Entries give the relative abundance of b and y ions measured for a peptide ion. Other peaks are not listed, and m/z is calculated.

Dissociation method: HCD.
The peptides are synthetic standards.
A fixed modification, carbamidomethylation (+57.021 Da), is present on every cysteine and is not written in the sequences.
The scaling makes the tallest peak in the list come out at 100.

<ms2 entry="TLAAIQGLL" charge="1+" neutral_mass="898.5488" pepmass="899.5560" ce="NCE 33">
<mz>132.102 215.139 245.186 286.176 357.213 430.266 470.297 543.350 598.356 655.377 768.461</mz>
<intensity>3 27 6 70 100 17 22 2 5 20 2</intensity>
<ann>"y1+" "b2+" "y2+" "b3+" "b4+" "y4+" "b5+" "y5+" "b6+" "b7+" "b8+"</ann>
</ms2>

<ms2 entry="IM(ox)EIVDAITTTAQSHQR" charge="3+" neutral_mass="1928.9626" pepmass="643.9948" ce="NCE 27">
<mz>175.119 261.127 303.178 363.686 390.169 414.210 440.236 464.733 503.253 515.257 527.268 571.799 602.322 607.318 655.327 664.831 714.365 717.349 726.364 770.908 788.386 814.403 827.412 835.429 901.470 908.947 928.460 1029.507 1142.591 1213.628 1328.655 1427.724</mz>
<intensity>7 51 13 5 51 7 10 10 17 22 23 10 6 19 30 37 71 5 32 35 19 1 41 100 5 21 32 52 11 4 6 3</intensity>
<ann>"y1+" "b2+" "y2+" "y6++" "b3+" "y7++" "y3+" "y8++" "b4+" "y9++" "y4+" "y10++" "b5+" "y11++" "y5+" "y12++" "y13++" "b6+" "y6+" "y14++" "b7+" "b15++" "y7+" "y15++" "b8+" "y16++" "y8+" "y9+" "y10+" "y11+" "y12+" "y13+"</ann>
</ms2>

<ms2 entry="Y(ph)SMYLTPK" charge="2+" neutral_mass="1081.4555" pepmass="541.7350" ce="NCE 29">
<mz>147.113 244.166 331.069 345.213 376.704 458.297 462.109 621.361 625.173 752.401 839.433</mz>
<intensity>15 100 25 54 1 18 13 67 4 55 28</intensity>
<ann>"y1+" "y2+" "b2+" "y3+" "y6++" "y4+" "b3+" "y5+" "b4+" "y6+" "y7+"</ann>
</ms2>

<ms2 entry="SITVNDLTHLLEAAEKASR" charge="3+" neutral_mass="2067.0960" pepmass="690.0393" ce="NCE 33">
<mz>175.119 201.123 262.151 302.171 333.188 366.704 431.225 461.283 544.309 590.326 612.838 661.363 663.362 719.904 732.400 777.418 804.417 834.439 861.442 883.973 934.497 974.527 1087.611 1224.670 1325.717</mz>
<intensity>4 40 2 17 6 4 2 9 2 9 15 10 14 11 15 12 2 73 22 35 100 29 17 11 9</intensity>
<ann>"y1+" "b2+" "y2+" "b3+" "y3+" "y7++" "y8++" "y4+" "y10++" "y5+" "y11++" "y6+" "y12++" "y13++" "y7+" "y14++" "b15++" "y15++" "y8+" "y16++" "y17++" "y9+" "y10+" "y11+" "y12+"</ann>
</ms2>

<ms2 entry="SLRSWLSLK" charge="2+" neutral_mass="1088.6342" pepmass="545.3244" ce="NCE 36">
<mz>147.113 201.123 260.197 315.672 347.229 357.224 372.214 415.730 444.257 445.266 460.313 472.272 630.336 646.392 733.424 743.420 830.452 889.525 943.536</mz>
<intensity>92 11 34 4 27 12 5 8 7 2 4 1 41 1 10 53 100 4 36</intensity>
<ann>"y1+" "b2+" "y2+" "b5++" "y3+" "b3+" "b6++" "b7++" "b4+" "y7++" "y4+" "b8++" "b5+" "y5+" "y6+" "b6+" "b7+" "y7+" "b8+"</ann>
</ms2>

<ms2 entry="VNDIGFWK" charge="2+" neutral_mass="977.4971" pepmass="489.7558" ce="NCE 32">
<mz>147.113 214.119 329.146 333.192 480.261 499.251 537.282 650.366 765.393 879.436</mz>
<intensity>17 29 36 82 17 1 100 46 60 67</intensity>
<ann>"y1+" "b2+" "b3+" "y2+" "y3+" "b5+" "y4+" "y5+" "y6+" "y7+"</ann>
</ms2>

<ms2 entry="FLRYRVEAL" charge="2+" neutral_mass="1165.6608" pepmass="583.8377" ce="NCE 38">
<mz>132.102 203.139 261.160 368.716 417.261 418.250 453.761 482.772 510.303 518.290 580.324 587.351 750.414 906.516</mz>
<intensity>65 47 24 71 29 12 18 100 18 18 6 18 94 6</intensity>
<ann>"y1+" "y2+" "b2+" "b5++" "b3+" "b6++" "y7++" "b7++" "y8++" "b8++" "b4+" "y5+" "y6+" "y7+"</ann>
</ms2>

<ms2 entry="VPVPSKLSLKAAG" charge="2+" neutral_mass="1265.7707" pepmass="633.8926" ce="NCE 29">
<mz>147.076 197.128 218.114 296.197 346.208 393.250 394.255 437.771 459.293 486.298 525.340 535.832 546.325 560.858 584.358 596.377 608.377 659.409 721.461 787.504 808.493 874.536 921.577 971.588 1049.672 1070.657 1167.710</mz>
<intensity>2 100 4 45 8 2 2 2 3 69 16 17 5 36 47 34 4 5 1 2 3 4 4 80 4 12 3</intensity>
<ann>"y2+" "b2+" "y3+" "b3+" "y4+" "b4+" "y8++" "y9++" "y5+" "y10++" "b10++" "y11++" "y6+" "b11++" "y12++" "b12++" "b6+" "y7+" "b7+" "y8+" "b8+" "y9+" "b9+" "y10+" "b10+" "y11+" "y12+"</ann>
</ms2>

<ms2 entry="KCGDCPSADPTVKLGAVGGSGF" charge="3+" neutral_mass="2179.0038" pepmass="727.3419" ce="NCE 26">
<mz>166.086 223.108 289.133 310.140 367.161 403.152 424.183 438.671 461.181 496.184 523.251 594.288 595.234 595.332 621.212 644.768 651.310 652.846 764.394 765.358 780.407 793.869 805.297 829.387 876.334 878.921 892.489 907.432 935.943 979.459 991.361 991.557 1007.970 1092.605 1288.530</mz>
<intensity>84 81 4 21 10 12 28 3 13 30 13 5 6 41 47 8 5 4 9 12 3 10 12 23 28 31 28 8 16 24 100 8 33 10 22</intensity>
<ann>"y1+" "y2+" "b2+" "y3+" "y4+" "b7++" "y5+" "b8++" "b4+" "b9++" "y6+" "y7+" "b11++" "y13++" "b5+" "b12++" "y8+" "y14++" "y9+" "b14++" "y17++" "b15++" "b7+" "b16++" "b8+" "b17++" "y10+" "b18++" "b19++" "b20++" "b9+" "y11+" "b21++" "y12+" "b12+"</ann>
</ms2>

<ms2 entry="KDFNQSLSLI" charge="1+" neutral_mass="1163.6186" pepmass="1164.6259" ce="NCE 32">
<mz>244.129 391.198 505.241 633.299 720.331 833.415 920.447 1033.531</mz>
<intensity>30 29 47 76 58 100 83 84</intensity>
<ann>"b2+" "b3+" "b4+" "b5+" "b6+" "b7+" "b8+" "b9+"</ann>
</ms2>

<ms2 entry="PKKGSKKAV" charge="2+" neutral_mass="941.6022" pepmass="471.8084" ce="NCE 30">
<mz>118.086 189.123 226.155 317.218 354.250 359.235 377.750 413.269 423.282 498.303 532.345 589.367 626.398 717.462 754.493 845.557</mz>
<intensity>20 21 68 18 9 9 34 60 48 4 5 43 19 100 14 12</intensity>
<ann>"y1+" "y2+" "b2+" "y3+" "b3+" "y7++" "b7++" "b8++" "y8++" "b5+" "y5+" "y6+" "b6+" "y7+" "b7+" "y8+"</ann>
</ms2>

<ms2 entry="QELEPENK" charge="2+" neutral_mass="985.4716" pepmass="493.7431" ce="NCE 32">
<mz>147.113 244.129 258.108 261.156 371.193 390.198 487.251 500.235 597.288 616.294 726.330 729.378 840.373 858.420</mz>
<intensity>86 33 33 90 31 5 100 41 21 14 76 16 27 15</intensity>
<ann>"y1+" "y4++" "b2+" "y2+" "b3+" "y3+" "y4+" "b4+" "b5+" "y5+" "b6+" "y6+" "b7+" "y7+"</ann>
</ms2>

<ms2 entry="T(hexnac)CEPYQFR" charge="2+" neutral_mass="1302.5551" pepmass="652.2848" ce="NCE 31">
<mz>175.119 322.187 355.685 450.246 500.221 613.309 710.362 839.405 999.435</mz>
<intensity>7 3 2 2 6 2 100 41 3</intensity>
<ann>"y1+" "y2+" "y5++" "y3+" "y7++" "y4+" "y5+" "y6+" "y7+"</ann>
</ms2>

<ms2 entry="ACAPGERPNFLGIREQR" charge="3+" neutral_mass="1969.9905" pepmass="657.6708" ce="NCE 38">
<mz>175.119 232.075 303.112 303.178 432.220 509.793 615.341 693.392 758.427 770.396 786.424 834.950 870.469 1132.622 1229.675</mz>
<intensity>56 100 13 63 11 3 42 4 9 20 5 32 19 4 4</intensity>
<ann>"y1+" "b2+" "b3+" "y2+" "y3+" "y8++" "y10++" "y11++" "y6+" "b14++" "y13++" "y14++" "y15++" "y9+" "y10+"</ann>
</ms2>